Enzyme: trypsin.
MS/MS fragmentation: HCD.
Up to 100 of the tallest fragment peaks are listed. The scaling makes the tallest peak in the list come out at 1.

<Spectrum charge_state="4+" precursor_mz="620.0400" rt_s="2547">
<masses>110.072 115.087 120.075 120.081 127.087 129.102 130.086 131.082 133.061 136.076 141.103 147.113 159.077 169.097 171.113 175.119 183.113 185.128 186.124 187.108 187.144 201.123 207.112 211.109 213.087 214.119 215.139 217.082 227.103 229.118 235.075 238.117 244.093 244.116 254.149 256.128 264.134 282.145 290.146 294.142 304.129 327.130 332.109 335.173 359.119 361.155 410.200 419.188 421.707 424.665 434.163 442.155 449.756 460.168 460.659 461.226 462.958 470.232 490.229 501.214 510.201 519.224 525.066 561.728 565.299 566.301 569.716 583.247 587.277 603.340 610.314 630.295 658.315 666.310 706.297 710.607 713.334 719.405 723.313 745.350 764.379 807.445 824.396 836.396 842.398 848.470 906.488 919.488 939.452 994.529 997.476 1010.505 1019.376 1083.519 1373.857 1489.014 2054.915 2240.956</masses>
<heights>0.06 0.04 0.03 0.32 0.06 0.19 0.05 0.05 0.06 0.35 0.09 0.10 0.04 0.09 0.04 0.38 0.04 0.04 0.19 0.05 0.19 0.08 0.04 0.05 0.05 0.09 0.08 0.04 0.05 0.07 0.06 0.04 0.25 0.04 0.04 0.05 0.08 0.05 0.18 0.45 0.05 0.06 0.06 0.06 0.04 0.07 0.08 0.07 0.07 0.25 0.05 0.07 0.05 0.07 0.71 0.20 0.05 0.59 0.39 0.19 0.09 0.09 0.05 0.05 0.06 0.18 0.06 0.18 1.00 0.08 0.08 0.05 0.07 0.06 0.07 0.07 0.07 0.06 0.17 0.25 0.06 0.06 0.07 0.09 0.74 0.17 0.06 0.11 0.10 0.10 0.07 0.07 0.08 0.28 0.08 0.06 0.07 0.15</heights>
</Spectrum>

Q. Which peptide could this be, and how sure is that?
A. NVM[+15.9949]SAFGLTDDQVSGPPSAPAEDR
Conf.: 0.99
Could also be: none close

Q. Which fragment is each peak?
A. 120.081 is immonium F | 131.082 is internal SA-CO | 141.103 is internal AP-CO | 159.077 is internal SA | 169.097 is internal AP | 171.113 is internal GL | 175.119 is y1 | 186.124 is a2 | 187.108 is internal VS | 187.144 is internal LT-CO | 214.119 is b2 | 215.139 is internal LT | 217.082 is internal TD | 235.075 is internal M[+15.9949]S | 238.117 is internal PSA-H2O | 244.093 is internal DQ | 256.128 is internal PSA | 264.134 is internal PPS-H2O | 282.145 is internal PPS | 290.146 is y2 | 294.142 is y5(2+) | 332.109 is internal TDD | 359.119 is internal DDQ | 361.155 is b3 | 419.188 is y3 | 421.707 is y8(2+) | 460.168 is internal TDDQ | 461.226 is y9-H2O(2+) | 470.232 is y9(2+) | 490.229 is y4 | 501.214 is b5-H2O | 519.224 is b5 | 587.277 is y5 | 658.315 is y6 | 713.334 is y14(2+) | 723.313 is b7 | 745.350 is y7 | 824.396 is y8-H2O | 836.396 is b8 | 842.398 is y8 | 939.452 is y9 | 1083.519 is y11

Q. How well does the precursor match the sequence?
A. Against the calculated m/z of 620.0367, the error is +5.3 ppm.

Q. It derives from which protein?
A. Protein TFG (TFG, Q92734), residues 180 to 203.

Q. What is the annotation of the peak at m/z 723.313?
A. The ion at m/z 723.313 is b7, corresponding to the first 7 residues (NVMSAFG), charge 1+.